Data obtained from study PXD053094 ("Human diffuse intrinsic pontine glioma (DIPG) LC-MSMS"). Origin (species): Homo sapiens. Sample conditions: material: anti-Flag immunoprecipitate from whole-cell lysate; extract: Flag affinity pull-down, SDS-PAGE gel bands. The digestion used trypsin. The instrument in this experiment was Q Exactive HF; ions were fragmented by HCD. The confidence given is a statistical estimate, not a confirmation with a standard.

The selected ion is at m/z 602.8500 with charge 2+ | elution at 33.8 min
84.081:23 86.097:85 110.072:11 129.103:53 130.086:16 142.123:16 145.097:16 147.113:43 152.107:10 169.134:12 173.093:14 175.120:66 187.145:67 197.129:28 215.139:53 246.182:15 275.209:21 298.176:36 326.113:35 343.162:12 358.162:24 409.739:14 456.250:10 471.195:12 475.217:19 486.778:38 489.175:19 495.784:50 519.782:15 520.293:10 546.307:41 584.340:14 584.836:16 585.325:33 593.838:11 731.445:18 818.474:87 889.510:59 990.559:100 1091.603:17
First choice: LTTASQTNIKK, high, 99%
Calculated monoisotopic mass: 1203.6823 Da
Precursor mass error: +2.6 ppm
Matched intensity: 72%
Bond coverage: 7 of 10
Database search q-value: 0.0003
From protein: U3 small nucleolar RNA-associated protein NOL7 (NOL7, Q9UMY1)
Location: 122-132
Protein's organism: Homo sapiens
What each peak is: 84.081: immonium K-NH3; 86.097: immonium L/I; 129.103: y1-H2O; 130.086: y1-NH3; 145.097: int TA-CO; 147.113: y1; 173.093: int TA; 187.145: a2; 197.129: b2-H2O; 215.139: b2; 275.209: y2; 298.176: b3-H2O; 409.739: y7++; 456.250: b5-H2O; 486.778: y9-H2O++; 495.784: y9++; 546.307: y10++; 593.838: precursor-H2O++; 731.445: y6; 818.474: y7; 889.510: y8; 990.559: y9; 1091.603: y10